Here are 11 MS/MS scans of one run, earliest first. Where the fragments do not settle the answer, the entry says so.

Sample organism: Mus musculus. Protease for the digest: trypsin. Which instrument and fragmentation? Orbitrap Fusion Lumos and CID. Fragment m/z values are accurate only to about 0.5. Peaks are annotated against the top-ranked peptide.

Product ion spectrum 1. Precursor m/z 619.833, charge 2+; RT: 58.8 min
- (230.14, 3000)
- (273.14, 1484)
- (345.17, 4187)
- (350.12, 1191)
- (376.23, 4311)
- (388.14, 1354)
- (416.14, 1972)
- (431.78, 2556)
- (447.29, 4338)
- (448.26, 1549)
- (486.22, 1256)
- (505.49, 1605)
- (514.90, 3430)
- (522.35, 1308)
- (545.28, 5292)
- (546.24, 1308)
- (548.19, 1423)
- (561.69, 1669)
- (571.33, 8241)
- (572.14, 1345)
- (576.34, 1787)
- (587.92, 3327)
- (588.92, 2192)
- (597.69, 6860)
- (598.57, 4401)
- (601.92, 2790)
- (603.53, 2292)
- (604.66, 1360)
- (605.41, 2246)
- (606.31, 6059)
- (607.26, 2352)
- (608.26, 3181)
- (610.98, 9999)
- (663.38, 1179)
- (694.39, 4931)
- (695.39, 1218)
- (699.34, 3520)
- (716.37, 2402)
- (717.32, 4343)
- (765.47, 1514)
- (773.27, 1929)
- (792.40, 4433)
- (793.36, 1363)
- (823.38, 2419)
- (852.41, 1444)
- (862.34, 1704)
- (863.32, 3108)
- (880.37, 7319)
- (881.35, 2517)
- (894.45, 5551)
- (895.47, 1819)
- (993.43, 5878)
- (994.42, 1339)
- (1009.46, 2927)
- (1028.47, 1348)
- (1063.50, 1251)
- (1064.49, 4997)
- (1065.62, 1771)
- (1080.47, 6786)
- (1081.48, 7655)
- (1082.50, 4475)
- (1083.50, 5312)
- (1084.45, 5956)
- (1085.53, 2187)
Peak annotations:
y4 522.35
y6 694.39
y7 823.38
y8 894.45
b1 345.17
b2 416.14
b3 545.28
b5 717.32
b6 880.37
b7 993.43
b8 1064.49
b5-H2O 699.34
b6-H2O 862.34
a2 388.14
a6 852.41
parent-H2O 2+ 610.98
b3 isotope 546.24
y6 isotope 695.39
b6 isotope 881.35
y8 isotope 895.47
b7 isotope 994.42
b8 isotope 1065.62
Proposed sequence: (tmt)-DAEATYLAR (very strong, 99%)
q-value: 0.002; Order not shown by the fragments: A4-T5

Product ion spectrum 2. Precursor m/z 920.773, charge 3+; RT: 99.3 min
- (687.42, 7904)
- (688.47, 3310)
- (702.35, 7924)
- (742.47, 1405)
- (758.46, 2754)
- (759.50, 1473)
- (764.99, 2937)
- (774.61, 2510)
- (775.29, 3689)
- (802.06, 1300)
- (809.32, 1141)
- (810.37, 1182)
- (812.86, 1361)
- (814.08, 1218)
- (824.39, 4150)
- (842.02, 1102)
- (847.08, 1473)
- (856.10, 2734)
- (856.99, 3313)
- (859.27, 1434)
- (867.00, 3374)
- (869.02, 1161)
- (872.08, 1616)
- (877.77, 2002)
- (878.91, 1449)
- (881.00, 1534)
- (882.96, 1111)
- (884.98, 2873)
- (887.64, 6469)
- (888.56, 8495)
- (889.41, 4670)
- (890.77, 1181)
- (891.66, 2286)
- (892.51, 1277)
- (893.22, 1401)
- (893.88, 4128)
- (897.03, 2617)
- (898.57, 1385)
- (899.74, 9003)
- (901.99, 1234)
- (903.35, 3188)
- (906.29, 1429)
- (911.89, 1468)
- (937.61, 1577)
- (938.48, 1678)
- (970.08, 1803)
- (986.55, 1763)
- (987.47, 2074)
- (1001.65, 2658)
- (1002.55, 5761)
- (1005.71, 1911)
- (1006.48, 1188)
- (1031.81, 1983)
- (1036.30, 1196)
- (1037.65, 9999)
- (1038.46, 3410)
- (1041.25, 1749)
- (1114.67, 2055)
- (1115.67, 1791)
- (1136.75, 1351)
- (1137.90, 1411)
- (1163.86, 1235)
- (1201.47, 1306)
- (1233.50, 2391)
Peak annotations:
y4 687.42
y5 758.46
y6 887.64
y7 986.55
y8 1114.67
y14 2+ 877.77
b11 2+ 774.61
b14 2+ 937.61
b16 2+ 1037.65
b8 or y19 2+ 1201.47
y4 isotope 688.47
y5 isotope 759.50
y8 isotope 1115.67
Proposed sequence: (tmt)-EEPDM(ox)C(cam)GHGC(cam)EVQVEAPITK(tmt) (very strong, 99%)
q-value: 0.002; Order not shown by the fragments: E1-C6, G7-E11, P17-K20

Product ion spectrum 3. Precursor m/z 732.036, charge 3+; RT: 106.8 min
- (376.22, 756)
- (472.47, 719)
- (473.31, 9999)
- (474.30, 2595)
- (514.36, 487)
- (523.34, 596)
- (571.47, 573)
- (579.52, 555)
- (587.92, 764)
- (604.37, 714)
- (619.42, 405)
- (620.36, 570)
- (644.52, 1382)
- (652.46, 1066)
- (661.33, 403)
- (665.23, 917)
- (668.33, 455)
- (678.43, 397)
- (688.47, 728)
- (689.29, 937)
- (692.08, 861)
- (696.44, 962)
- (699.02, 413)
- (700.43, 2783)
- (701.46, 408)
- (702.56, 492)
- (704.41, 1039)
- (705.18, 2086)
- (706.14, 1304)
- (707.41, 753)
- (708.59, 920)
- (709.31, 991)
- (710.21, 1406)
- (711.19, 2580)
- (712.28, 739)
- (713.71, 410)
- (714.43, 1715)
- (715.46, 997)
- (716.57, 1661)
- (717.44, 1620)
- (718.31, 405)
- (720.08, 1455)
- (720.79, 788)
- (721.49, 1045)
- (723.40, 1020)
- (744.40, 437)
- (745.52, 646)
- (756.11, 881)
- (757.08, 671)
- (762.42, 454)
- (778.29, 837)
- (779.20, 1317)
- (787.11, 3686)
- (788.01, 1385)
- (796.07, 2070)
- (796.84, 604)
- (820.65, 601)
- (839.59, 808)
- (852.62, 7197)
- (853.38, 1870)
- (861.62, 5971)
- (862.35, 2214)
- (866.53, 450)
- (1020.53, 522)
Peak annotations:
y1 376.22
y2 473.31
y3 604.37
y4 705.18
y5 762.42
y7 1020.53
y11 2+ 711.19
b8 2+ 587.92
b9 2+ 652.46
b12 2+ 796.07
b13 2+ 861.62
y5-H2O 744.40
b12-H2O 2+ 787.11
b13-H2O 2+ or y13 2+ 852.62
y2 isotope 474.30
Proposed sequence: (tmt)-LM(ox)HM(ox)ADTIEEGTMPK(tmt) (weak, 60%); or (tmt)-LMHM(ox)ADTIEEGTM(ox)PK(tmt) (very weak, 35%); or (tmt)-LM(ox)HMADTIEEGTM(ox)PK(tmt) (very weak, 5%)
The peaks do not settle the modification site.

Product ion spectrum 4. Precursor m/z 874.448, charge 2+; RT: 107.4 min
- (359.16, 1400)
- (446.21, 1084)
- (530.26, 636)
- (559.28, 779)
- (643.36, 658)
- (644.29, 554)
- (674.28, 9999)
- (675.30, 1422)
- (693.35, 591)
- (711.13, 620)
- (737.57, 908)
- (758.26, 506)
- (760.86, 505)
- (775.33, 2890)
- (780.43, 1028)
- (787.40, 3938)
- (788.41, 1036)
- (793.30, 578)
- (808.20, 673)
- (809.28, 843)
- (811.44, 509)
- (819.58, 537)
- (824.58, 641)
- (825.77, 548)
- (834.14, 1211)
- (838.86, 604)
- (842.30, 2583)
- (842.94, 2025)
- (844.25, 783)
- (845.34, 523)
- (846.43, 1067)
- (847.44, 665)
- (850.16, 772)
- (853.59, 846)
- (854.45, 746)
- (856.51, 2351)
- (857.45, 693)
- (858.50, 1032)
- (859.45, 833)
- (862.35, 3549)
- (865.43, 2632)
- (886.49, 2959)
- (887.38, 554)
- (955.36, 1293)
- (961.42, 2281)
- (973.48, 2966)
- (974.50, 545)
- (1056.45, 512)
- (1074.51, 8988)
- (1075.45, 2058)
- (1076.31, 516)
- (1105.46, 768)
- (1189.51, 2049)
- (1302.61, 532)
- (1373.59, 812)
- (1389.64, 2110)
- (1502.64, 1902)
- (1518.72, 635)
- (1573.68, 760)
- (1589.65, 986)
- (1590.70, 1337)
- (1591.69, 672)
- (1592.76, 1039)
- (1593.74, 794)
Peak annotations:
y7 775.33
y8 862.35
y9 961.42
y10 1074.51
y11 1189.51
y12 1302.61
y13 1389.64
b1 359.16
b2 446.21
b3 559.28
b4 674.28
b5 787.40
b6 886.49
b7 973.48
b11 1373.59
b12 1502.64
b13 1573.68
y7-NH3 758.26
y8-H2O 844.25
y10-H2O 1056.45
a6 858.50
parent-H2O 2+ 865.43
b4 isotope 675.30
b5 isotope 788.41
b6 isotope 887.38
b7 isotope 974.50
y10 isotope 1075.45
Proposed sequence: (tmt)-ESLDLVSPSSEEAR (very strong, 99%)
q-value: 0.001; Order not shown by the fragments: P8-E11

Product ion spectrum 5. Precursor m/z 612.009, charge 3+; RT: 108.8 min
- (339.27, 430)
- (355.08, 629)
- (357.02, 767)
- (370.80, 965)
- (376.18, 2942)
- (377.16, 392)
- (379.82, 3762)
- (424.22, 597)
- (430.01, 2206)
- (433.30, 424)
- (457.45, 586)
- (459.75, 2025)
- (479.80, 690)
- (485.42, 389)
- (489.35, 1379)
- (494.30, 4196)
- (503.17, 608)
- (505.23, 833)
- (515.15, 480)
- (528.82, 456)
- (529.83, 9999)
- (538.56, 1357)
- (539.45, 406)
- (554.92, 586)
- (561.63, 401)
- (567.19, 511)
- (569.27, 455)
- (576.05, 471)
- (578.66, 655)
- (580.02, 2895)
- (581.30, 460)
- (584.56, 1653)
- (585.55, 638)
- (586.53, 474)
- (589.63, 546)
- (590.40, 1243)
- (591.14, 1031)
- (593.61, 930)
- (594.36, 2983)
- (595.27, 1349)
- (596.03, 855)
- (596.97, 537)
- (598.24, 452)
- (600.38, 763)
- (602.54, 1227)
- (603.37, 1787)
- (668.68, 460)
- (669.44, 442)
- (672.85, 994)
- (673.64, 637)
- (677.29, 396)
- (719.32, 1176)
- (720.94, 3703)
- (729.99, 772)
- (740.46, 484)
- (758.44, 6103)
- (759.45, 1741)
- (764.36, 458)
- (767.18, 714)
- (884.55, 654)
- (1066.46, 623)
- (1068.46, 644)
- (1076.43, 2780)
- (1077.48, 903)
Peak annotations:
y1 376.18
y2 489.35
y3 590.40
y5 758.44
y5 2+ 379.82
y8 2+ 494.30
b5 719.32
b7 2+ 459.75
b9 1076.43
b9 2+ 538.56
b13 2+ 729.99
y5-H2O 740.46
b9-H2O 2+ 529.83
b13-H2O 2+ 720.94
y1 isotope 377.16
y5 isotope 759.45
b9 isotope 1077.48
Proposed sequence: (tmt)-VSDGMQASAPATLK(tmt) (strong, 90%)
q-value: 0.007; Order not shown by the fragments: V1-M5, S8-A9, P10-A11

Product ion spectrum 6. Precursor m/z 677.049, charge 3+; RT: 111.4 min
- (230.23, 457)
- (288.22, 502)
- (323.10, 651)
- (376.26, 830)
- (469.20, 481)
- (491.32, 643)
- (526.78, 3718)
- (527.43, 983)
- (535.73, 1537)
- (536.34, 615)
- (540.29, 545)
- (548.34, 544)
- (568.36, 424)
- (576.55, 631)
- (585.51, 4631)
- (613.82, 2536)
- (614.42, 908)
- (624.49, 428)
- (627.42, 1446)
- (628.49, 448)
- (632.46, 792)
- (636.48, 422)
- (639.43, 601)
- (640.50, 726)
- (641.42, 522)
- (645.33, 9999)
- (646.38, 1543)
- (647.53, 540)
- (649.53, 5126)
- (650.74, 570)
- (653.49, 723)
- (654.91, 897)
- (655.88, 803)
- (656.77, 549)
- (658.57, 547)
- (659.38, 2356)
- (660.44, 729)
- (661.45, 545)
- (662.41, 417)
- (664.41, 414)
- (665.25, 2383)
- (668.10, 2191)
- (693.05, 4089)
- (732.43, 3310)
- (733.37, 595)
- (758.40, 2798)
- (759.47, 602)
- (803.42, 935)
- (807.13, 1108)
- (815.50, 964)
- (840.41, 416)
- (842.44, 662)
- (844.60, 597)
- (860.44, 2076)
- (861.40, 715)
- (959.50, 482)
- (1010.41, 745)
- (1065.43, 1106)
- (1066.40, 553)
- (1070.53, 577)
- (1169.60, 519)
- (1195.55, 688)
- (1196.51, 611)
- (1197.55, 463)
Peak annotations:
y1 376.26
y2 491.32
y3 548.34
y4 645.33
y5 732.43
y6 803.42
y7 860.44
y8 959.50
y12 2+ 636.48
b5 659.38
b6 758.40
b7 815.50
b10 1070.53
b10 2+ 535.73
b11 1169.60
b11 2+ 585.51
b12 2+ 613.82
b13 2+ 649.53
b14 2+ 693.05
y7-H2O 842.44
b10-H2O 2+ 526.78
y12-H2O 2+ or y4-H2O 627.42
y4 isotope 646.38
b5 isotope 660.44
y5 isotope 733.37
b6 isotope 759.47
y7 isotope 861.40
Proposed sequence: (tmt)-GVSSVVGPSAVGASPGDK(tmt) (very strong, 99%)
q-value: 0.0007; Order not shown by the fragments: G1-V5, P8-A10

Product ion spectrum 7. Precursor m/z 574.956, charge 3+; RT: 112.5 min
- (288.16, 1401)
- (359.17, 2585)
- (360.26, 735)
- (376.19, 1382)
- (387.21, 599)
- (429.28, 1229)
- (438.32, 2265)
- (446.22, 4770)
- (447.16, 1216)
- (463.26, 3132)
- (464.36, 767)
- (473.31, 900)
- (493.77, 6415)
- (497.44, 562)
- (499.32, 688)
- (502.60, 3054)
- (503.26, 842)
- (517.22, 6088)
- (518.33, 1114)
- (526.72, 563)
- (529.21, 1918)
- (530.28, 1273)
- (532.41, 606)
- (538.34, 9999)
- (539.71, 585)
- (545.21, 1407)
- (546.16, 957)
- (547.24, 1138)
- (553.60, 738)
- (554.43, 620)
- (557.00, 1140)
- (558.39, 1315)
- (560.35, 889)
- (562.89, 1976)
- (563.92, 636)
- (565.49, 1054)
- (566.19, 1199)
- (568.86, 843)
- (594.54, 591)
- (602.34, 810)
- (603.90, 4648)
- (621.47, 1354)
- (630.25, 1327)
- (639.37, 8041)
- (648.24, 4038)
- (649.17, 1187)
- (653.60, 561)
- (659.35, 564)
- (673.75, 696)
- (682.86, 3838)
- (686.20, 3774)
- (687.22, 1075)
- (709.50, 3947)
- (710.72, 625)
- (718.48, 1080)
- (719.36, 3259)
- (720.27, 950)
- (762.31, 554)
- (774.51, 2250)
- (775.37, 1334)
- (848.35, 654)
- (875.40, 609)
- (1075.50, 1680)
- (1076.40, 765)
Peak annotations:
y2 288.16
y5 517.22
y6 648.24
y7 719.36
y8 848.35
b3 545.21
b4 602.34
b5 659.35
b7 875.40
b7 2+ 438.32
b8 2+ 502.60
b9 1075.50
b9 2+ 538.34
b10 2+ 603.90
b13 2+ 718.48
y5-H2O 499.32
b8-H2O 2+ 493.77
b9-H2O 2+ 529.21
b13-H2O 2+ 709.50
y3 or b1 359.17
b7-H2O 2+ or y4-NH3 429.28
y4 or b2 446.22
b11 2+ or y13 2+ 639.37
y14 2+ or b12 2+ 682.86
y5 isotope 518.33
y6 isotope 649.17
y7 isotope 720.27
b9 isotope 1076.40
Proposed sequence: (tmt)-ESVGGDTEAMASALR (very strong, 99%)
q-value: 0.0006; Order not shown by the fragments: E1-V3, D6-T7, A11-A13, L14-R15

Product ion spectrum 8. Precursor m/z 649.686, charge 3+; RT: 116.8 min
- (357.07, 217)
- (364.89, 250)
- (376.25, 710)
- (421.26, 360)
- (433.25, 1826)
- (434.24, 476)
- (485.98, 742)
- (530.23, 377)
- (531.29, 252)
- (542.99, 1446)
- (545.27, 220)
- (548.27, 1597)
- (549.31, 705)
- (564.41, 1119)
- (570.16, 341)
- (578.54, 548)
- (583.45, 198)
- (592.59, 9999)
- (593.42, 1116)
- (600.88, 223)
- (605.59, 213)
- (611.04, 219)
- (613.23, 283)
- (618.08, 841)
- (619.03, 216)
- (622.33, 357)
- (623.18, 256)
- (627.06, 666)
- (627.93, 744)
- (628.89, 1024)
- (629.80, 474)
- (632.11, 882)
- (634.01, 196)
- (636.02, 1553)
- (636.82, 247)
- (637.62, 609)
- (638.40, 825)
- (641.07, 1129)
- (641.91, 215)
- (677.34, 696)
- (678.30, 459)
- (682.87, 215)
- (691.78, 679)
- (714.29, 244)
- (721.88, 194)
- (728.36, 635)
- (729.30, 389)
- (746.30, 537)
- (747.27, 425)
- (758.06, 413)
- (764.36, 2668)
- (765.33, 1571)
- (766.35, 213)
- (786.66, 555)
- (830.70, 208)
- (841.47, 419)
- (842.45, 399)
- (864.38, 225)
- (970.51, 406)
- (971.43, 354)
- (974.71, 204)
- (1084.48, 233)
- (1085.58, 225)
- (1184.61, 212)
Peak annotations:
y1 376.25
y2 433.25
y3 548.27
y4 677.34
y5 764.36
b5 728.36
b6 841.47
b7 970.51
b8 1084.48
b8 2+ 542.99
b9 2+ 592.59
b10 2+ 636.02
y5-H2O 746.30
y2 isotope 434.24
y3 isotope 549.31
b5 isotope 729.30
y5 isotope 765.33
Proposed sequence: (tmt)-DGQVVLENVSEDGK(tmt) (very strong, 99%)
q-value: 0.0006; Order not shown by the fragments: D1-V5

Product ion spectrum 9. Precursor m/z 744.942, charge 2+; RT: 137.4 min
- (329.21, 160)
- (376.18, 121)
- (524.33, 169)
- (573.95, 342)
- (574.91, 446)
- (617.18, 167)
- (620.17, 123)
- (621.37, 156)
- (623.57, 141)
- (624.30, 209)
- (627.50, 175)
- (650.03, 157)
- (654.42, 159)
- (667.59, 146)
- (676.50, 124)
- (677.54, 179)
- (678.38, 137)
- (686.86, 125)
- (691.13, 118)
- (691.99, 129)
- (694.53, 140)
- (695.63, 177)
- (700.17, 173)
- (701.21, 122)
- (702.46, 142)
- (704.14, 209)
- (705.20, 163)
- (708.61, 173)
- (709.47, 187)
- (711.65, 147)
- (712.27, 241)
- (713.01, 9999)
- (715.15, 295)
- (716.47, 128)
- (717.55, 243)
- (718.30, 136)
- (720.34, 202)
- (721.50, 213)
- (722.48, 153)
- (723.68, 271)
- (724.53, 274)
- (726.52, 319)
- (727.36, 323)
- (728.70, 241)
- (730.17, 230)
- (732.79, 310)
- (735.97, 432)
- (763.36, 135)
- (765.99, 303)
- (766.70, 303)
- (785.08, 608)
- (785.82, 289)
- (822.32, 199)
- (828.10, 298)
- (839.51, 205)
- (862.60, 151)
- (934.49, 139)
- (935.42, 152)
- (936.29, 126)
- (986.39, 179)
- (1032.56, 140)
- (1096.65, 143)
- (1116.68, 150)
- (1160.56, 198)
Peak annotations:
b5 726.52
b6 839.51
parent-H2O 2+ 735.97
Proposed sequence: (tmt)-VQGLVISQM(ox)LR (strong, 90%)
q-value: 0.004; Order not shown by the fragments: V1-V5, S7-R11

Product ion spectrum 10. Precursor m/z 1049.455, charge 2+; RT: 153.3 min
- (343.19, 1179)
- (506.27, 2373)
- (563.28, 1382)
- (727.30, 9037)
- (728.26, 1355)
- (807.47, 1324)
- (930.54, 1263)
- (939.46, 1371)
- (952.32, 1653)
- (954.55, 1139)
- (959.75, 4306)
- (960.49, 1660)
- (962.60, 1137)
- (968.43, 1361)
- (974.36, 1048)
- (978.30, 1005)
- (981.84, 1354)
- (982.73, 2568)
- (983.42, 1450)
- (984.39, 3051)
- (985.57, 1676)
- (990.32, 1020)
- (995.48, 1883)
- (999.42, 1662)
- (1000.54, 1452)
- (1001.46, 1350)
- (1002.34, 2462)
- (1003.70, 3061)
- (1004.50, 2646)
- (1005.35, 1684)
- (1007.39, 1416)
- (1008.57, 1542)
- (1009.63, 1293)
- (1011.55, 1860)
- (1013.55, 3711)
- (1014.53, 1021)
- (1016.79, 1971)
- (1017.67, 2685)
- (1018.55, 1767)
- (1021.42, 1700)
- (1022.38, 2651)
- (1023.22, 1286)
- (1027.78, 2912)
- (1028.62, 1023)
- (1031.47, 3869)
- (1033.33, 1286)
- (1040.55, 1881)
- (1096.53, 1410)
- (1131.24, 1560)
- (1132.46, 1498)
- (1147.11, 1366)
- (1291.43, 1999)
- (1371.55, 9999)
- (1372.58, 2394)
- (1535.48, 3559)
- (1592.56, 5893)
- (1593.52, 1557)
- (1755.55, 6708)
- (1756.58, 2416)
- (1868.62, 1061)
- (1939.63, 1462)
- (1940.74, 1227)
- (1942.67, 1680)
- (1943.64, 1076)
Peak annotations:
y6 727.30
y8 1002.34
y9 1131.24
y10 1291.43
y12 1535.48
y13 1592.56
y14 1755.55
b1 343.19
b2 506.27
b3 563.28
b5 807.47
b7 1096.53
b9 1371.55
a6 939.46
parent-H2O 2+ 1040.55
y6 isotope 728.26
b9 isotope 1372.58
y13 isotope 1593.52
y14 isotope 1756.58
Proposed sequence: (tmt)-IYGPFC(cam)EC(cam)DSFSC(cam)AR (very strong, 99%)
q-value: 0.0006; Order not shown by the fragments: P4-F5, C8-D9, S10-R15

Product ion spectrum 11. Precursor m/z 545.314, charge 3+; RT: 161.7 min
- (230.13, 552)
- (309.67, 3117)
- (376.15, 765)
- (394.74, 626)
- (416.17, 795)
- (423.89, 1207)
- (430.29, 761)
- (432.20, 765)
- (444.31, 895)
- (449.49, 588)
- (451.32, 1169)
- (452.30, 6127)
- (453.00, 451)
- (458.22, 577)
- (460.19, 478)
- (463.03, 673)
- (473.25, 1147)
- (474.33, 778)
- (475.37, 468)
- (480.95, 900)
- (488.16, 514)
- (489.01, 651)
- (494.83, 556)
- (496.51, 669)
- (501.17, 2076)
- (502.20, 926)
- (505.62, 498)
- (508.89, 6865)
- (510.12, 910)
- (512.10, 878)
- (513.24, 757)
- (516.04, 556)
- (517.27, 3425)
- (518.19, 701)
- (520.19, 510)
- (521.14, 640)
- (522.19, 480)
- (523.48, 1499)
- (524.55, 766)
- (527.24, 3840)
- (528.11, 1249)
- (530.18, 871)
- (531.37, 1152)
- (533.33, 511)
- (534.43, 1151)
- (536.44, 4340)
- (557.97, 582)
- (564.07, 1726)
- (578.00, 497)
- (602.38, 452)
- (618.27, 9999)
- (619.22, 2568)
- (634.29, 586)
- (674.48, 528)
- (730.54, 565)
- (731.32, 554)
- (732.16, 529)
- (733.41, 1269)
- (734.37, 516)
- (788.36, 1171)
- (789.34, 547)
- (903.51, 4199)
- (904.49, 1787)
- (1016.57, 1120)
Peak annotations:
y4 521.14
y5 618.27
y5 2+ 309.67
y7 788.36
y7 2+ 394.74
y8 2+ 451.32
y9 2+ 501.17
b3 634.29
b4 733.41
b5 2+ 423.89
b6 903.51
b6 2+ 452.30
b7 1016.57
b7 2+ 508.89
b11 2+ 730.54
y3-H2O 432.20
y5 isotope 619.22
b4 isotope 734.37
y7 isotope 789.34
b6 isotope 904.49
Proposed sequence: (tmt)-QLYVLGLPAM(ox)QR (very strong, 99%)
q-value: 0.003; Order not shown by the fragments: Q1-Y3, A9-Q11